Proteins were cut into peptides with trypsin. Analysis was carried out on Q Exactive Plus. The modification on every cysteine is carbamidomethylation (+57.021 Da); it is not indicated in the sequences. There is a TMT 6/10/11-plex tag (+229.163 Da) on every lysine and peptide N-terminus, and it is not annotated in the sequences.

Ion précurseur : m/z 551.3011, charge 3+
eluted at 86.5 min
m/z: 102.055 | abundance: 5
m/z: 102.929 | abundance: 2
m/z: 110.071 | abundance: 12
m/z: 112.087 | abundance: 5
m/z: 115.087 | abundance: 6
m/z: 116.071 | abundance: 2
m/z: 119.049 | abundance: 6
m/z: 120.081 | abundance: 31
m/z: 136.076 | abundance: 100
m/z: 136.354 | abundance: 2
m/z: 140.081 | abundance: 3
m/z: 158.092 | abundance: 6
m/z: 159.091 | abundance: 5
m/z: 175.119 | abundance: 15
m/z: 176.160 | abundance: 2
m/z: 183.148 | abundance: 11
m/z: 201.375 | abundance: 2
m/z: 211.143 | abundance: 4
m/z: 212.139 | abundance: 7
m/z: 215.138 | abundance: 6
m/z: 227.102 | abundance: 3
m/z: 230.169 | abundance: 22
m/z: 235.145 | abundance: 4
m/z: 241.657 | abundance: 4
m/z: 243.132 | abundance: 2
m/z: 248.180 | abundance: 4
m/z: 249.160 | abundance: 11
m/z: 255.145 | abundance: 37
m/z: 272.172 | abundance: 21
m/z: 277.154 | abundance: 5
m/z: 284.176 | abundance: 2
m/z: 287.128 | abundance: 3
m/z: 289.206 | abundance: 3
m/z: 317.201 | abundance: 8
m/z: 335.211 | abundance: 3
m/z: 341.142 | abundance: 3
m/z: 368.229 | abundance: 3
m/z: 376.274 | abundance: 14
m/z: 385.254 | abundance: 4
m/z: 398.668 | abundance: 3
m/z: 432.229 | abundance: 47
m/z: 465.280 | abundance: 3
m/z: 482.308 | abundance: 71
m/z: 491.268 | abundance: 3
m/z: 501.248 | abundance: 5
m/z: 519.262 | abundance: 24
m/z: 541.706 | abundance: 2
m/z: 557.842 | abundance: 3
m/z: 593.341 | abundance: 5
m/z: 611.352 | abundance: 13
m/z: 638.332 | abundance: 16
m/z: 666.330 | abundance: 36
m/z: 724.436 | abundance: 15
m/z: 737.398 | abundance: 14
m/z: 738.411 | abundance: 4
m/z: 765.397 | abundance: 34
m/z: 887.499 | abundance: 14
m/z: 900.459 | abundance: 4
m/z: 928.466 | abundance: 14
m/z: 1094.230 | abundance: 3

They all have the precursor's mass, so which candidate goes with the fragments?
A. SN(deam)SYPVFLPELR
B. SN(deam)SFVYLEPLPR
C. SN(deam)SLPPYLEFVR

Best fit: B

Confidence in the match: confident
Peak annotations: 102.055 imm(E) | 112.087 imm(R-NH3) | 120.081 imm(F) | 136.076 imm(Y) | 158.092 y1-NH3+ | 175.119 y1+ | 183.148 int PL-CO | 211.143 int PL | 215.138 int LE-CO | 227.102 int EP | 230.169 tag ion | 241.657 y4++ | 243.132 int LE | 249.160 int YL-CO | 255.145 y2-NH3+ | 272.172 y2+ | 277.154 int YL | 289.206 a1+ | 317.201 b1+ | 368.229 y3-NH3+ | 385.254 y3+ | 432.229 b2+ | 465.280 y4-NH3+ | 482.308 y4+ | 491.268 a3+ | 501.248 b3-H2O+ | 519.262 b3+ | 593.341 y5-H2O+ | 611.352 y5+ | 638.332 a4+ | 666.330 b4+ | 724.436 y6+ | 737.398 a5+ | 765.397 b5+ | 887.499 y7+ | 928.466 b6+